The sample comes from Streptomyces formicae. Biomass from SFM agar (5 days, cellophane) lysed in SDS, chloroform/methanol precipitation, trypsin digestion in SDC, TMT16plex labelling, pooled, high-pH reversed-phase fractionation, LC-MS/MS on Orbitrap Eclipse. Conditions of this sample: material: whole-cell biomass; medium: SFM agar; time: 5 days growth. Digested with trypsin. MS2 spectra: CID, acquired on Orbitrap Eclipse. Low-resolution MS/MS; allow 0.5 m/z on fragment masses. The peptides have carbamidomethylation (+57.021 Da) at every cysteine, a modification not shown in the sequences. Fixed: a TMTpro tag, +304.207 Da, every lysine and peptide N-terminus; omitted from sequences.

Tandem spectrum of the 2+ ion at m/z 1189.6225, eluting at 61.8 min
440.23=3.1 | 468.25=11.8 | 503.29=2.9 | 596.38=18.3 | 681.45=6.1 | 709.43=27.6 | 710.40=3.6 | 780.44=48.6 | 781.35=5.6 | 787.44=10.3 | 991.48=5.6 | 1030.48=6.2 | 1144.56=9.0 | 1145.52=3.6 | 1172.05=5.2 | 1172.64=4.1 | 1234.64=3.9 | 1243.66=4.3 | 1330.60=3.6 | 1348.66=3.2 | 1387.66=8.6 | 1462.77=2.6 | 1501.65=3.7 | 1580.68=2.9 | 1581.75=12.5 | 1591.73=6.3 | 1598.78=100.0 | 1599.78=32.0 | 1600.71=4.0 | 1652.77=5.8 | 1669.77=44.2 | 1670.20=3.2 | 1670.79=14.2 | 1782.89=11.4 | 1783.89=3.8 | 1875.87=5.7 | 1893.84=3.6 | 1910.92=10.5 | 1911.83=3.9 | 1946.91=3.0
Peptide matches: {"YQIAPNGSVNNEGNIAAVSR": "confident, 99%"}
Molecular formula: C95[13C]7H165N29[15N]2O34; Mass error: -0.3 ppm; Bond coverage: 13 of 19; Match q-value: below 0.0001; Source protein: Uncharacterized protein (KY5_0722c, A0A291Q1W8); Species: Streptomyces formicae; Neutral mass: 2377.230 Da; Order not fixed by the main ion series: G7-S8, G13-I15, A17-R20
Peak labels:
440.23	a1
468.25	b1
503.29	y5
596.38	b2
681.45	a3
709.43	b3
710.40	b3 M+1
780.44	b4
781.35	b4 M+1
787.44	y8
991.48	b6
1144.56	y11
1145.52	y11 M+1
1234.64	b9
1243.66	y12
1348.66	b10
1387.66	y14
1462.77	b11
1501.65	y15
1580.68	y16-H2O
1581.75	y16-NH3
1591.73	b12
1598.78	y16
1599.78	y16 M+1
1652.77	y17-NH3
1669.77	y17
1782.89	y18
1783.89	y18 M+1
1875.87	b15
1893.84	y19-NH3
1910.92	y19
1911.83	y19 M+1
1946.91	b16